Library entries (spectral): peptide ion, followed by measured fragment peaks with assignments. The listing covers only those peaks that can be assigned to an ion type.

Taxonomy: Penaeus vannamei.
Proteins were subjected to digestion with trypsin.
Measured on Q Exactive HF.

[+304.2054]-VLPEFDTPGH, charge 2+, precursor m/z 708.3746
156.077 100 y(1), 404.274 92 b(1), 310.150 82 y(3), 517.358 64 b(2), 110.071 46 immonium H,
213.098 26 y(2), 1005.552 14 b(6), 411.197 14 y(4), 376.281 10 a(1), 489.364 9 a(2),
489.196 9 int(PEFD), 899.389 9 y(8), 743.453 9 b(4), 1106.599 7 b(7), 227.102 7 int(PE),
590.244 5 int(PEFDT), 374.170 4 int(PEF), 673.292 4 y(6), 881.377 4 y(8)-H2O, 292.138 3 y(3)-H2O,
199.108 3 int(TP), 508.214 3 y(5)-H2O, 1012.469 3 y(9), 393.186 3 y(4)-H2O, 155.081 3 int(PG),
1260.659 3 b(9), 195.088 3 y(2)-H2O, 890.517 2 b(5), 1088.593 2 b(7)-H2O, 526.222 2 y(5),
994.459 2 y(9)-H2O, 699.875 2 prec-NH3++, 699.372 2 prec-H2O++, 263.103 2 int(FD), 127.087 2 int(PG-CO),
171.113 1 int(TP-CO)
Probability: 99%

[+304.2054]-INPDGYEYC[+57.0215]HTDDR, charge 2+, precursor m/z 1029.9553
418.290 100 b(1), 532.333 86 b(2), 175.119 65 y(1), 290.146 59 y(2), 1315.501 54 y(10),
1527.578 31 y(12), 1641.618 25 y(13), 390.295 25 a(1), 744.413 24 b(4), 966.368 16 y(7),
504.341 14 a(2), 110.072 13 immonium H, 643.280 13 y(5), 506.218 12 y(4), 405.171 10 y(3),
1624.590 8 y(13)-NH3, 803.316 8 y(6), 1021.450 8 prec-NH3++, 1509.592 6 y(12)-H2O, 1430.522 6 y(11),
629.385 6 b(3), 1095.410 5 y(8), 1093.532 5 b(7), 112.087 5 immonium R-NH3, 1623.602 5 y(13)-H2O,
273.117 5 y(2)-NH3, 136.076 5 immonium Y, 1020.948 4 prec-H2O++
Probability: 99%

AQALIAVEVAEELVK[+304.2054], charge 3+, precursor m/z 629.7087
451.316 100 y(1), 550.384 55 y(2), 200.103 36 b(2), 271.140 27 b(3), 102.055 15 immonium E,
796.455 14 b(8), 663.470 12 y(3), 183.077 10 b(2)-NH3, 384.224 10 b(4), 568.347 8 b(6),
921.562 8 y(5), 497.306 8 b(5), 480.284 7 b(5)-NH3, 966.550 6 b(10), 992.596 5 y(6),
792.509 5 y(4)
Probability: 99%